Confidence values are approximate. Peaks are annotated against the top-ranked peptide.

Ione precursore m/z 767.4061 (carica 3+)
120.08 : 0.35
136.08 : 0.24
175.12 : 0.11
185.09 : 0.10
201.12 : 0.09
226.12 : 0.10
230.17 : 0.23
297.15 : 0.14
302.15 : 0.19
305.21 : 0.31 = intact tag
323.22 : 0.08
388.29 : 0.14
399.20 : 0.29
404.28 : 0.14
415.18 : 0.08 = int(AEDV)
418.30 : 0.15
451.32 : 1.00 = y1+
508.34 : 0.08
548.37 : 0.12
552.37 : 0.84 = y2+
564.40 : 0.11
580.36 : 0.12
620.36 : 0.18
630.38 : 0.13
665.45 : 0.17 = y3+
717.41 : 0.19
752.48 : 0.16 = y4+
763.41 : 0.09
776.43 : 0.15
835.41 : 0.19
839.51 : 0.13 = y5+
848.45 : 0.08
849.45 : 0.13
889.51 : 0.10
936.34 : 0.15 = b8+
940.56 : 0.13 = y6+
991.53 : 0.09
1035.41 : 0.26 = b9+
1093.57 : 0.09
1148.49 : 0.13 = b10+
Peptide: EMSC(+57.02)IAEDVIIVTSSLTK(+304.21) (confidence 99%)
Modifications: carbamidomethylation on C4 and a TMTpro tag on K18 | Formula: C92[13C]7H171N21[15N]2O34S2 | Explained intensity: 44% | Bond coverage: 9 of 17 | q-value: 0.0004 | From protein: Coatomer subunit gamma-1 (Copg1, Q9QZE5) | Protein positions: 94-111 | Protein's organism: Mus musculus | Stretches of unproven order: E1-D8, I11-V12

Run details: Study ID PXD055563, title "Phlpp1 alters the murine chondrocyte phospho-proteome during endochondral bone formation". The sample was taken from Mus musculus. Experimental condition: material: chondrocytes; extract: total protein (unenriched); fraction: 01. Digest: trypsin. Which instrument? Orbitrap Fusion Lumos.